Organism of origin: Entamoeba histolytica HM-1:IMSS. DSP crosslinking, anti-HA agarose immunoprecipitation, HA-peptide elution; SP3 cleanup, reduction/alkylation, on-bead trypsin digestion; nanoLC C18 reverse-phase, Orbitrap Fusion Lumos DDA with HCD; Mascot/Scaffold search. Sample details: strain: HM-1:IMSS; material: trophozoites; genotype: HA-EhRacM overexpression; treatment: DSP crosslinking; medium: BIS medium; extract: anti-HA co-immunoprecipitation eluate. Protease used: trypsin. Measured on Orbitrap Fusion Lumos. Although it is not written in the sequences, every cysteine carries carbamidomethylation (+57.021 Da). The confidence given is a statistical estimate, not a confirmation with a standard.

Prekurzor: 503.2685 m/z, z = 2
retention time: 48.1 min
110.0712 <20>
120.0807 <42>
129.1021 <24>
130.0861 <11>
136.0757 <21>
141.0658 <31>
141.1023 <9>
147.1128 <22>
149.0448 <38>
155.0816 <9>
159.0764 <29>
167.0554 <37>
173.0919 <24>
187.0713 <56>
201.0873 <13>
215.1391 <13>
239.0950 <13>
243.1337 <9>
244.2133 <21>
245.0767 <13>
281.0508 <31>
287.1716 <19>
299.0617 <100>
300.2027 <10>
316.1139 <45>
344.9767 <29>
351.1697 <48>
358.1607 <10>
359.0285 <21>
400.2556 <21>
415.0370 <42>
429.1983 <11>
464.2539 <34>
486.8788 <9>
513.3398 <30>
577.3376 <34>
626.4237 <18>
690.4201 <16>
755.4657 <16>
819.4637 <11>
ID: ADELLIGM[Oxidation]K
Est. probability: 0.99
Chemical formula: C43H76N10O15S
Precursor mass error: +1.2 ppm
Explained intensity: 45%
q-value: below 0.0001
Source protein: NAD-dependent epimerase/dehydratase domain-containing protein (EHI_098800, C4M882)
Position in protein: 156-164
Residues the ladder does not order: A1-D2, G7-M8
Peak annotations: 129.1021 is y1-H2O | 130.0861 is y1-NH3 | 147.1128 is y1 | 159.0764 is a2 | 187.0713 is b2 | 287.1716 is y3-CH4SO | 316.1139 is b3 | 351.1697 is y3 | 358.1607 is int DEL | 400.2556 is y4-CH4SO | 429.1983 is b4 | 464.2539 is y4 | 513.3398 is y5-CH4SO | 577.3376 is y5 | 626.4237 is y6-CH4SO | 690.4201 is y6 | 755.4657 is y7-CH4SO | 819.4637 is y7